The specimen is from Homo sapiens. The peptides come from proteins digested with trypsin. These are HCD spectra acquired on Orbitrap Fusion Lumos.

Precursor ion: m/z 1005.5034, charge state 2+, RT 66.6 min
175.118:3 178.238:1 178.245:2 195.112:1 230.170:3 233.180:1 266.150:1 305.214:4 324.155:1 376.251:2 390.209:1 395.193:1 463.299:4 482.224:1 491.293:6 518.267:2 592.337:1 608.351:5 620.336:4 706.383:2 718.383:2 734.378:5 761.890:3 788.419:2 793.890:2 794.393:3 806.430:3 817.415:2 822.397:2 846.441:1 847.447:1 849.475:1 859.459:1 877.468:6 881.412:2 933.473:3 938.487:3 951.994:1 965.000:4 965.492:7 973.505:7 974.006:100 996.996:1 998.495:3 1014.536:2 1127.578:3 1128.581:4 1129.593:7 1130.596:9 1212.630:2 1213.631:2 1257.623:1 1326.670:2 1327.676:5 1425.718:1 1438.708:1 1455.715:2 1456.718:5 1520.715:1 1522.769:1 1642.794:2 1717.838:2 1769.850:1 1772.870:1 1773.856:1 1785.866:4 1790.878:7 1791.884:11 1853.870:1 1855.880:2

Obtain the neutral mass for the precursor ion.
From (m/z − 1.00728) × 2 we get 2008.992 Da.

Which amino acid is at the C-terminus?
R = arginine.

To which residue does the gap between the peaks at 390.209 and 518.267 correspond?
With a residue mass of 128.059, glutamine (Q) matches the gap of 128.058.

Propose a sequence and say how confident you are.
(+304.21)-WENM(+15.99)PVSQSLQTNR
How sure: confident

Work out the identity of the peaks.
175.118 y_1 | 390.209 y_3 | 518.267 y_4 | 718.383 y_6 | 846.441 y_7 | 933.473 y_8 | 1129.593 y_10 | 491.293 b_1 | 620.336 b_2 | 734.378 b_3 | 881.412 b_4 | 1014.536 y_9-H2O | 1212.630 y_11-CH4SO | 1326.670 y_12-CH4SO | 1455.715 y_13-CH4SO | 817.415 b_4-CH4SO | 463.299 a_1 | 592.337 a_2 | 706.383 a_3 | 973.505 precursor-CH4SO^2 | 996.996 precursor-NH3^2 | 305.214 cleaved tag | 1130.596 y_10 M+1 | 1213.631 y_11-CH4SO M+1

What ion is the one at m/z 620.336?
That's b_2 at m/z 620.336, in other words the first 2 residues (WE), charge 1+.

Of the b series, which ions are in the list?
b1, b2, b3 and b4.